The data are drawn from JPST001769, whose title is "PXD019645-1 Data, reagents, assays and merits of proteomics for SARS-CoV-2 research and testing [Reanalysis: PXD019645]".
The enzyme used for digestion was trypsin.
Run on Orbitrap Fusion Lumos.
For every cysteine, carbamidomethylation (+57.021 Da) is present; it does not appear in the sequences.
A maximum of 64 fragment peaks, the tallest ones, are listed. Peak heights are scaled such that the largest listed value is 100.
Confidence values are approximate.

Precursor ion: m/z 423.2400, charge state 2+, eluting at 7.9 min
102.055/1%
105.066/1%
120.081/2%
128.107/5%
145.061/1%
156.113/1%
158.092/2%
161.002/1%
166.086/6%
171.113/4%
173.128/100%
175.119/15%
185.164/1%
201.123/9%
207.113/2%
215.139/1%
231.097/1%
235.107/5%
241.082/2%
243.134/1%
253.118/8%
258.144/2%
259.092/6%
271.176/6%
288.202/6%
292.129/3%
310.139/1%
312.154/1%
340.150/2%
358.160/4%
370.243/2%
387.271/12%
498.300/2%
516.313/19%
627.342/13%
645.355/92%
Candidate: SLEEVLR
Match confidence: tentative, 60%
Close rivals: SIEEVLR (doubtful, 35%)
Mass alone cannot separate the I and L versions.
Precursor neutral mass: 844.465 Da
Marked peaks for the leading candidate: imm. E (102.06); y1-NH3 (158.09); a2 (173.13); y1 (175.12); b2 (201.12); int(LE-CO) (215.14); int(EE-CO) (231.10); int(EE-H2O) (241.08); int(LE) (243.13); int(EE) (259.09); y2-NH3 (271.18); y2 (288.20); b3-H2O (312.15); int(EEV-H2O) (340.15); int(EEV) (358.16); y3-NH3 (370.24); y3 (387.27); y4-H2O (498.30); y4 (516.31); y5-H2O (627.34); y5 (645.36)